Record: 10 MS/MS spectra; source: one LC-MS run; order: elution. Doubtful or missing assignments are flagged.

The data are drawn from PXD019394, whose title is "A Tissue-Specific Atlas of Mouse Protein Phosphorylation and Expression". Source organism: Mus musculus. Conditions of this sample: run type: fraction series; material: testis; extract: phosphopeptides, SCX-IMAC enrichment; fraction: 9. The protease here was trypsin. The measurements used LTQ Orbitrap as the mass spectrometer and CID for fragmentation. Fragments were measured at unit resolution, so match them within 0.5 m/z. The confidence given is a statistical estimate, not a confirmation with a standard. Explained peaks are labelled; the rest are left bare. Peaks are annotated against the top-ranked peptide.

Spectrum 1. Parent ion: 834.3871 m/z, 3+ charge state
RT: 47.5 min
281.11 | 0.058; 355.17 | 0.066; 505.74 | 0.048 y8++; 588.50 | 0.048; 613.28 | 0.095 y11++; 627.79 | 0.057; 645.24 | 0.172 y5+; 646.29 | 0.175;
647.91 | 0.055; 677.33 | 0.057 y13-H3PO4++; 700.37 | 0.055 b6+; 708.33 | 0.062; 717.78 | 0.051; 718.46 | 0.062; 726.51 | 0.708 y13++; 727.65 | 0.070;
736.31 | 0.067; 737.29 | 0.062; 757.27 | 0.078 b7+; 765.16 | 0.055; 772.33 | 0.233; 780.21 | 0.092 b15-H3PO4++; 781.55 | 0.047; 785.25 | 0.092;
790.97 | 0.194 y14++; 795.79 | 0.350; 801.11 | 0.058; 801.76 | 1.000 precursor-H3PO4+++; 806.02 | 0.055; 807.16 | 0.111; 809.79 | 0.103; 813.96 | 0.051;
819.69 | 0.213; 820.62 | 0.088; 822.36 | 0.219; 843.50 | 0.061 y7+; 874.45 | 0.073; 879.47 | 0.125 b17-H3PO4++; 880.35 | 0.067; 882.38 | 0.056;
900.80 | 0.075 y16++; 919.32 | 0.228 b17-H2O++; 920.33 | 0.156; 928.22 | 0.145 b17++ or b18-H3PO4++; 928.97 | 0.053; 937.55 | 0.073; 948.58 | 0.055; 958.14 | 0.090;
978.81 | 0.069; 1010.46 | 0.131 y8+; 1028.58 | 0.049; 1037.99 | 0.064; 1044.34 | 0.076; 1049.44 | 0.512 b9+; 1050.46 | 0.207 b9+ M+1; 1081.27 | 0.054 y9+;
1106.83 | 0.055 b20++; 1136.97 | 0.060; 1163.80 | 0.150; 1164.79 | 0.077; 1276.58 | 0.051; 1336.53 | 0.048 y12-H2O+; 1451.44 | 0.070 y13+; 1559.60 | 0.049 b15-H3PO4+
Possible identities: {"RSDLDLGYEPEGSAS[Phospho]PTPPYLR as its M+1 isotope": "highly likely"}
PTMs: phosphorylation on S15

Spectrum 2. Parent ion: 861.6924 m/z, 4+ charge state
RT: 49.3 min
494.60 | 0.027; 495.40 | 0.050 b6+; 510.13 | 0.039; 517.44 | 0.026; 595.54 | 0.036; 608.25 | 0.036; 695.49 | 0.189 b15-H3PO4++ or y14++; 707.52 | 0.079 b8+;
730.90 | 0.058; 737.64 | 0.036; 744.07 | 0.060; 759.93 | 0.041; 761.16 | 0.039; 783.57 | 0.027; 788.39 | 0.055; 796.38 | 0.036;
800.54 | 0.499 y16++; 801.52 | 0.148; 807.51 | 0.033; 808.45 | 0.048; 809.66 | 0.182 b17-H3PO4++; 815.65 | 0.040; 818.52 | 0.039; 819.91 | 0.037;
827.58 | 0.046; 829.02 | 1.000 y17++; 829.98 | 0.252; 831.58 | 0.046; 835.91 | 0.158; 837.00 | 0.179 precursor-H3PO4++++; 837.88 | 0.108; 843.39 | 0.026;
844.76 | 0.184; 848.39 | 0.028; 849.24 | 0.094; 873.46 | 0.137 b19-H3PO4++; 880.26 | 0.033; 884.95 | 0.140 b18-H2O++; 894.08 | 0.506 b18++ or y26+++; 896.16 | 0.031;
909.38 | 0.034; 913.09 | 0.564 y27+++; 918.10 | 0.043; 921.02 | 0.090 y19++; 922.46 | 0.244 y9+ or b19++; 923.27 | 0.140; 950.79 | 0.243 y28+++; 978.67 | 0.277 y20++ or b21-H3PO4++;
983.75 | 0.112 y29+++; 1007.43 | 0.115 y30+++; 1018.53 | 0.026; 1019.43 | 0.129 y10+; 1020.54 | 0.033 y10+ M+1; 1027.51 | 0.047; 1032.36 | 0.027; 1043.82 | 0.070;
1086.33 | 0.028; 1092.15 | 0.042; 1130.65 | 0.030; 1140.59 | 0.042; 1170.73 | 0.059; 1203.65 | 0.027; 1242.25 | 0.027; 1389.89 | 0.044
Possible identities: {"VGGPLAVLGPS[Phospho]RSSEDLAGPLPSSVPSSTTSSKPK as its M+1 isotope": "less likely", "VGGPLAVLGPSRS[Phospho]SEDLAGPLPSSVPSSTTSSKPK as its M+1 isotope": "less likely", "VGGPLAVLGPSRSS[Phospho]EDLAGPLPSSVPSSTTSSKPK as its M+1 isotope": "less likely"}
The doubt is over which residue is modified.

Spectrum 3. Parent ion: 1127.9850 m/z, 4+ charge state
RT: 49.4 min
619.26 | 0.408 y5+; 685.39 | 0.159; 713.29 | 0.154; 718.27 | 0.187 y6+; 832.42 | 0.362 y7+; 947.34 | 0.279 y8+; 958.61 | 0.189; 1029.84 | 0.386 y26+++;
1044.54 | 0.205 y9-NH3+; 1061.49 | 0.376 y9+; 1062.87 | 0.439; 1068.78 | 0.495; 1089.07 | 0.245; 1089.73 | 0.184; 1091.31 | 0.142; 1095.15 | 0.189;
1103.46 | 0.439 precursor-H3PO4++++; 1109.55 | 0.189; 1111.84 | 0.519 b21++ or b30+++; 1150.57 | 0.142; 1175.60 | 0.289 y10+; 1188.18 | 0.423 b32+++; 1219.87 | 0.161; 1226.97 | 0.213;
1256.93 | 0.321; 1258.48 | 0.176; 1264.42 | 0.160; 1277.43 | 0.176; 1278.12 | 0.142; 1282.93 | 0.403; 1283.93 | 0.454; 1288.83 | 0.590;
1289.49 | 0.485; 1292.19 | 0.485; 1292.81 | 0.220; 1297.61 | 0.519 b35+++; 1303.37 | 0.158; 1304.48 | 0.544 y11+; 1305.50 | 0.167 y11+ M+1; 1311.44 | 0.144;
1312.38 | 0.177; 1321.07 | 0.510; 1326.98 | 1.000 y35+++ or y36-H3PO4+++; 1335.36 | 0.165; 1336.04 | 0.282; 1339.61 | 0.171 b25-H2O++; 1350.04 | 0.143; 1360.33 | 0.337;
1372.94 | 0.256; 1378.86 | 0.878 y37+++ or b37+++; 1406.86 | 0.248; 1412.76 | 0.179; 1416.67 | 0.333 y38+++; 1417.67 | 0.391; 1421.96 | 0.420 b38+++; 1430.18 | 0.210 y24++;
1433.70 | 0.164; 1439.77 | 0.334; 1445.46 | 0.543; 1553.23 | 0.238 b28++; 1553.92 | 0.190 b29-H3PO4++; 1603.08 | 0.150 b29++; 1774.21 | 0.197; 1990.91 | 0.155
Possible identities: {"MENGVLGNALEGVHVEEEEGEKTEDES[Phospho]LVENNDNVDEEAR as its M+1 isotope": "about even", "MENGVLGNALEGVHVEEEEGEKT[Phospho]EDESLVENNDNVDEEAR as its M+1 isotope": "less likely", "MEN[Deamidated]GVLGNALEGVHVEEEEGEKT[Phospho]EDESLVENNDNVDEEAR": "less likely"}

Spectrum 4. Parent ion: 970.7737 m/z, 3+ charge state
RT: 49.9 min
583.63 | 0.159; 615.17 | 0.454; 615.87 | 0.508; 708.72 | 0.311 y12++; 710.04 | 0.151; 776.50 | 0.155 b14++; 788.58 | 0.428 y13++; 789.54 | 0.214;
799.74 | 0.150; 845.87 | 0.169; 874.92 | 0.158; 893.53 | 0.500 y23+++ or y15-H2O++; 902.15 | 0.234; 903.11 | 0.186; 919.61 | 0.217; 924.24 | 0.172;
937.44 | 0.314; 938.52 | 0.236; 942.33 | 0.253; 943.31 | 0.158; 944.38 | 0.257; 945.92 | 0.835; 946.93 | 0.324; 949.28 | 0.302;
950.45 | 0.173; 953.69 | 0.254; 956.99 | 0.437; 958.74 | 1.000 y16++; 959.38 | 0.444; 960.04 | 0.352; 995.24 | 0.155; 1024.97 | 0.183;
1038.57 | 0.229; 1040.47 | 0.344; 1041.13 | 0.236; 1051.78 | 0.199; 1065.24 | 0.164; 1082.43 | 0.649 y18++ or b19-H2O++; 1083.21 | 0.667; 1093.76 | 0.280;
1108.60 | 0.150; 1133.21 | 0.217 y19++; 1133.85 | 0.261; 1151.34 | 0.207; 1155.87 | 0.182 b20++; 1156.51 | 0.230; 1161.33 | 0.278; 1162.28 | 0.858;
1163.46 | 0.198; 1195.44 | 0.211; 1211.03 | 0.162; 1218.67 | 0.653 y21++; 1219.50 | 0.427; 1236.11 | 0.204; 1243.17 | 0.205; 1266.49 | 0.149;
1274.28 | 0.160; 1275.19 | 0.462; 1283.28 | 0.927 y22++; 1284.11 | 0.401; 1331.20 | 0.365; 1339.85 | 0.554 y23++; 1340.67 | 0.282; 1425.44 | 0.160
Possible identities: {"AC[Carbamidomethyl]IENGTSC[Carbamidomethyl]IDIC[Carbamidomethyl]GEP[Oxidation]QFLELMHAK as its M+1 isotope": "highly likely", "AC[Carbamidomethyl]IENGTSC[Carbamidomethyl]IDIC[Carbamidomethyl]GEPQFLELM[Oxidation]HAK as its M+1 isotope": "less likely"}
The doubt is over which residue is modified.
PTMs: carbamidomethylation on C2, carbamidomethylation on C9, carbamidomethylation on C13 and oxidation on P16

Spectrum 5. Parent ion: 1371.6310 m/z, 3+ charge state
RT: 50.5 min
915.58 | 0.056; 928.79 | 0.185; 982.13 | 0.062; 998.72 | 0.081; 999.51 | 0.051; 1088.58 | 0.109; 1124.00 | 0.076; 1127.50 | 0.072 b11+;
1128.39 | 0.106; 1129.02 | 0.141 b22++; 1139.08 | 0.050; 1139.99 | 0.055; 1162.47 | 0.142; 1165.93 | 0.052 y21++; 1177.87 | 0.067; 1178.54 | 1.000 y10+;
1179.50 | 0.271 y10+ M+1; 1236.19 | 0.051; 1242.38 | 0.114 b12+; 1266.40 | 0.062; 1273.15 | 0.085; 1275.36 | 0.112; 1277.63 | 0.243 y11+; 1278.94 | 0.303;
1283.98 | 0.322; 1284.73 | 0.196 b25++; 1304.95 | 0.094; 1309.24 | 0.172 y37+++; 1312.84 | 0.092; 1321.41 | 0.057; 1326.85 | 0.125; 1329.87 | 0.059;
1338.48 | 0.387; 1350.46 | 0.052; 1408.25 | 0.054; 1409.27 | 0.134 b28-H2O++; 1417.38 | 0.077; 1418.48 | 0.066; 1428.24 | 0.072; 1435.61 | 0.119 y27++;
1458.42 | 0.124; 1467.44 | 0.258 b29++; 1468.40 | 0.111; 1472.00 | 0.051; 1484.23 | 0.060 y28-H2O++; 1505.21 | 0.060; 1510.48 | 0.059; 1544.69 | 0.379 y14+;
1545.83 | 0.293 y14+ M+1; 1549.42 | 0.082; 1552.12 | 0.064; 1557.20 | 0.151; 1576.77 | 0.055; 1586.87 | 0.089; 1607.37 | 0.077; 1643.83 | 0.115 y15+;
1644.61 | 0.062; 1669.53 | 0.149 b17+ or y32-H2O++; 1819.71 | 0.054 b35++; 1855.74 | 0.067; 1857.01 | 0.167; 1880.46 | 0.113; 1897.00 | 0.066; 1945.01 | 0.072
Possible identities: {"ADGKQEQAAVEDSGPGEIN[Deamidated]EDDPDVPAVVPLSEYDAVER as its M+1 isotope": "more likely than not", "ADGKQEQAAVEDSGPGEINEDDPDVPAVVPLSEYDAVER as its M+2 isotope": "less likely"}
Deamidation and a 13C precursor both add about 1 Da.

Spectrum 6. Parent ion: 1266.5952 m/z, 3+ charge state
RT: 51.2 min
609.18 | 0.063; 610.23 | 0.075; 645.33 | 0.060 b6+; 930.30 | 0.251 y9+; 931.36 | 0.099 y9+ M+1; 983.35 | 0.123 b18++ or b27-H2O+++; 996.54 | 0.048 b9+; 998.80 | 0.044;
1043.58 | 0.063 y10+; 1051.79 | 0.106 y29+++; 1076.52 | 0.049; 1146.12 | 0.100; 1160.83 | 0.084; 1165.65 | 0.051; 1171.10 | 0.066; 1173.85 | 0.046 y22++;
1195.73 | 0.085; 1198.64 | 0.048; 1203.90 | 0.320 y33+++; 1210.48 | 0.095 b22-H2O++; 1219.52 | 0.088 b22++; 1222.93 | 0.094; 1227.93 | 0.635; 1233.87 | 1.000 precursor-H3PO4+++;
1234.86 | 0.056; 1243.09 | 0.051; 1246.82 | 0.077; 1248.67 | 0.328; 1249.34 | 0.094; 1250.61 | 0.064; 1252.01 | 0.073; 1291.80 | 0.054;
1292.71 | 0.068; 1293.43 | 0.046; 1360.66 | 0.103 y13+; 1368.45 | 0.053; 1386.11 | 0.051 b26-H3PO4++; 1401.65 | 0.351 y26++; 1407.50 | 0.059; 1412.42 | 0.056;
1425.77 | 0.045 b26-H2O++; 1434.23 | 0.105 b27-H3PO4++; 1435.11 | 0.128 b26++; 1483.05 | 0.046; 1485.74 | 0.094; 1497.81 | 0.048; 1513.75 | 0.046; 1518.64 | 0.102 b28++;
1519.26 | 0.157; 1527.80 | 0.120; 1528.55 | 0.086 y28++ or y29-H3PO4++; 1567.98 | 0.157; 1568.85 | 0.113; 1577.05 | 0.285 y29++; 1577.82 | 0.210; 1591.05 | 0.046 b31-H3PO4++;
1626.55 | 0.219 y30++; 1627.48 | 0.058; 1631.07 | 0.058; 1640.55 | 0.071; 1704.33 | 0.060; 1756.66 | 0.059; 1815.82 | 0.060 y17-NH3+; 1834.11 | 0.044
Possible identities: {"STPFIVPS[Phospho]SPTEQ[Deamidated]GGRKDEPMDMSVIPAGGEPFQK": "about even", "STPFIVPSS[Phospho]PTEQGGRKDEPMDMSVIPAGGEPFQK as its M+1 isotope": "less likely", "STPFIVPS[Phospho]SPTEQGGRKDEPMDMSVIPAGGEPFQK as its M+1 isotope": "less likely"}

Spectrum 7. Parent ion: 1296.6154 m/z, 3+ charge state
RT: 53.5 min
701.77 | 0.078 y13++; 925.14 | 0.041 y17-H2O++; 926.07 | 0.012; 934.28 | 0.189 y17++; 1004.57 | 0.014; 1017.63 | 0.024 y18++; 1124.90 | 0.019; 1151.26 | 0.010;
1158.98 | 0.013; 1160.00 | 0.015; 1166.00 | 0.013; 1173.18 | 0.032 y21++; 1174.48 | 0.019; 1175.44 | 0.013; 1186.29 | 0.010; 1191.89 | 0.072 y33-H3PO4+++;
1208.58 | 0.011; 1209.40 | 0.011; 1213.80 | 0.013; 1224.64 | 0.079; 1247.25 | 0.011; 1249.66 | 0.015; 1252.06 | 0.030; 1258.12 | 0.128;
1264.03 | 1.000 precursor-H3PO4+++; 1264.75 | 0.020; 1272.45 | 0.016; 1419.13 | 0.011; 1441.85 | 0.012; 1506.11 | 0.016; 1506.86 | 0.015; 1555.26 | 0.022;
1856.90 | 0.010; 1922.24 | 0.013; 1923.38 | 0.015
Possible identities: {"TDVSNFDEEFTGEAPTLS[Phospho]PPRDARPLTAAEQAAFR as its M+1 isotope": "more likely than not", "TDVSNFDEEFTGEAPTLS[Phospho]PPRDARPLTAAEQ[Deamidated]AAFR": "less likely"}
Deamidation and a 13C precursor both add about 1 Da.

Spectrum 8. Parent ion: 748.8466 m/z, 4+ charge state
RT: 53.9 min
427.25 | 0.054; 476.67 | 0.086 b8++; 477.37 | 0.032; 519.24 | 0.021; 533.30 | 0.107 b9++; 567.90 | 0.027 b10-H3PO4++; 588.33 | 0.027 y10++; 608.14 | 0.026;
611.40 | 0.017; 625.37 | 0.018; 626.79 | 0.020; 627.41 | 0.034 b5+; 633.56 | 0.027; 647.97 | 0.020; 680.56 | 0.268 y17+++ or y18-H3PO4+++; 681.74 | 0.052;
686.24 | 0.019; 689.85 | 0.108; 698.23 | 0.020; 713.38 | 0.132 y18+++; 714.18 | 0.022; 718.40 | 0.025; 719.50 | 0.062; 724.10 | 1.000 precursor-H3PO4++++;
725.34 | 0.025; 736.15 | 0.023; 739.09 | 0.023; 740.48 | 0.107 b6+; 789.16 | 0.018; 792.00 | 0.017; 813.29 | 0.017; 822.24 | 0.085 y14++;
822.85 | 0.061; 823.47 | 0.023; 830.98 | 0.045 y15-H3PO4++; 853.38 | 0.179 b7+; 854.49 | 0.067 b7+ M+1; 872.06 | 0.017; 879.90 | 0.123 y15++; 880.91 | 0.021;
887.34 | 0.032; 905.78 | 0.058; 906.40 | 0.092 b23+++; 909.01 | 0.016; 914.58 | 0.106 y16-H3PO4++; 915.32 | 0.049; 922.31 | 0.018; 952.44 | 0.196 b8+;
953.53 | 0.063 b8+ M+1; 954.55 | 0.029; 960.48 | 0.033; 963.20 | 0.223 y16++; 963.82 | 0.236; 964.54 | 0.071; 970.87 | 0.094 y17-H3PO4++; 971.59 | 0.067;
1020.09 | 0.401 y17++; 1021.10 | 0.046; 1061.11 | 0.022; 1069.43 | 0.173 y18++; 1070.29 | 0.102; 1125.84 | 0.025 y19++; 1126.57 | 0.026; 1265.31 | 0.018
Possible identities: {"RLEDLLIVIS[Phospho]DS[Phospho]DGEETKEENGLQK as its M+2 isotope": "more likely than not", "RLEDLLIVIS[Phospho]DSDGEET[Phospho]KEENGLQK as its M+2 isotope": "less likely", "RLEDLLIVIS[Phospho]DS[Phospho]DGEETKEEN[Deamidated]GLQK as its M+1 isotope": "less likely"}

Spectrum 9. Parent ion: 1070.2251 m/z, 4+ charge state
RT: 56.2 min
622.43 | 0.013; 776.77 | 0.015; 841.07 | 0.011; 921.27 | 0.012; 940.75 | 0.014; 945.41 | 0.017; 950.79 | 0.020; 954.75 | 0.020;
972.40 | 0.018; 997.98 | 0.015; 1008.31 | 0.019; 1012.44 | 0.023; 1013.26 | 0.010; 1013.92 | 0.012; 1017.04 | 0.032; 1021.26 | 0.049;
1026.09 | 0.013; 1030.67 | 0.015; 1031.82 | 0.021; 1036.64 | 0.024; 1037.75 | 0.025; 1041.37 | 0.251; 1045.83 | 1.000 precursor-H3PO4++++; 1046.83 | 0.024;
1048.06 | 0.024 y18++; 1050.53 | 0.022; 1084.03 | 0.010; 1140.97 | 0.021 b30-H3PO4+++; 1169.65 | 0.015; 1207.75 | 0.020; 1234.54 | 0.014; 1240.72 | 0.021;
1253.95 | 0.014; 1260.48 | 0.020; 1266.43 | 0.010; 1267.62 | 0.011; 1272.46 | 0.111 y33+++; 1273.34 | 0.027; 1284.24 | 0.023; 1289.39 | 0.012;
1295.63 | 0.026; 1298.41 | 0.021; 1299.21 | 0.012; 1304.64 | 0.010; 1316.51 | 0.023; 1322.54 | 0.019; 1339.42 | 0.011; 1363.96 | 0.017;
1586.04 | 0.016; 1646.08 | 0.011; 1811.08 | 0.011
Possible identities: {"S[Phospho]KS[Phospho]PPPPEEEAKDEEEDQTLVNLDTYTSDLHFQISK as its M+1 isotope": "more likely than not"}

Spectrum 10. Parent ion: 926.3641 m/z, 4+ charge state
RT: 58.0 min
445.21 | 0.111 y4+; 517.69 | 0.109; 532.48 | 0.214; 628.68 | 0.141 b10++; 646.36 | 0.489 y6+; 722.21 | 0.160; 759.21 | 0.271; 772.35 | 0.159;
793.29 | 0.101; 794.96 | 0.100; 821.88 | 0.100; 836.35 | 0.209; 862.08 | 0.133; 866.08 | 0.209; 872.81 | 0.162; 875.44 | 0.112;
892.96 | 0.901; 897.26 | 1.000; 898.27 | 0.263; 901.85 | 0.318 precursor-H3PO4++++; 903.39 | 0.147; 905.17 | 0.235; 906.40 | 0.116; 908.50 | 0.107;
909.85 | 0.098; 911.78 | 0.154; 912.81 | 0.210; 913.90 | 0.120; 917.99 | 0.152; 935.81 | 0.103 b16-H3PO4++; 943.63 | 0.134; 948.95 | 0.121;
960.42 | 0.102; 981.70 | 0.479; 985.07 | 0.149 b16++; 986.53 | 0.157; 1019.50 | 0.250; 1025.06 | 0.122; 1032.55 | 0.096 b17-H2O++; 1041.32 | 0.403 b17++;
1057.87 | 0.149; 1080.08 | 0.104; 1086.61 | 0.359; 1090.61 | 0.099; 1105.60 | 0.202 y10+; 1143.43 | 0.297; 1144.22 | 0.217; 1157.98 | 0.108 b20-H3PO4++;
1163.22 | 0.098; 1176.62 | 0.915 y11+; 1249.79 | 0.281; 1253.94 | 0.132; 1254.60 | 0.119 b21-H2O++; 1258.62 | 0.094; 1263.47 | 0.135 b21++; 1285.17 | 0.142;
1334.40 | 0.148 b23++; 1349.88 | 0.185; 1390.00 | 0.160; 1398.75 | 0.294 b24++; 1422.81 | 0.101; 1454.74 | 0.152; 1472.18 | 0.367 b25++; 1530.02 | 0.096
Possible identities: {"VREDDEDS[Phospho]DDDGS[Phospho]DEEIDESLAAQFLNSGNVR as its M+1 isotope": "highly likely"}
PTMs: phosphorylation on S8 and phosphorylation on S13